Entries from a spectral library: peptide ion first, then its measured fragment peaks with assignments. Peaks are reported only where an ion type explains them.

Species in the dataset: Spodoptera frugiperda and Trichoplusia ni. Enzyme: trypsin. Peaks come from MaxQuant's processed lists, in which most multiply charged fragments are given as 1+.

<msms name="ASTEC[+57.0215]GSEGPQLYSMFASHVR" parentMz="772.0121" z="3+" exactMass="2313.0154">
<mass>110.072 120.081 131.082 133.043 136.076 155.082 159.076 175.119 187.071 203.103 213.087 218.060 226.119 231.097 242.113 274.187 283.141 305.092 339.202 371.156 411.249 498.279 569.316 716.383 847.424 934.455 1097.520 1210.603 1435.717 1492.739</mass>
<intensity>19 26 8 13 57 6 12 42 8 13 12 7 33 12 30 11 24 7 11 10 10 28 34 46 35 100 99 40 13 22</intensity>
<annotation>"immonium H" "immonium F" "a(2)" "immonium C(cam)" "immonium Y" "GP internal" "b(2)" "y(1)" "EG internal" "TE-CO internal" "TE-H2O internal" "C[+57.0215]G internal" "PQ internal" "TE internal" "b(3)-H2O" "y(2)" "GPQ internal" "C[+57.0215]GS internal" "PQL internal" "b(4)-H2O" "y(3)" "y(4)" "y(5)" "y(6)" "y(7)" "y(8)" "y(9)" "y(10)" "y(12)" "y(13)"</annotation>
</msms>
Chance of being right: 0.99

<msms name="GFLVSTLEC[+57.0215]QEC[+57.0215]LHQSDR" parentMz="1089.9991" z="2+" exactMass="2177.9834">
<mass>110.072 120.081 175.119 177.102 185.165 187.108 205.097 213.160 243.133 290.146 318.181 377.179 389.255 417.251 505.237 642.296 755.383 915.409 1026.435 1044.453 1135.547 1155.491 1172.512 1315.514 1332.543 1443.576 1461.585 1574.668 1675.718 1744.731 1762.749</mass>
<intensity>4 14 36 25 10 4 64 5 5 6 100 27 6 11 33 40 15 27 6 23 4 6 20 6 56 11 60 33 26 11 65</intensity>
<annotation>"immonium H" "immonium F" "y(1)" "a(2)" "LV-CO internal" "VS internal" "b(2)" "LV internal" "LE internal" "y(2)" "b(3)" "y(3)" "a(4)" "b(4)" "y(4)" "y(5)" "y(6)" "y(7)" "y(8)-H2O" "y(8)" "b(10)" "y(9)-NH3" "y(9)" "y(10)-NH3" "y(10)" "y(11)-H2O" "y(11)" "y(12)" "y(13)" "y(14)-H2O" "y(14)"</annotation>
</msms>
Chance of being right: 0.99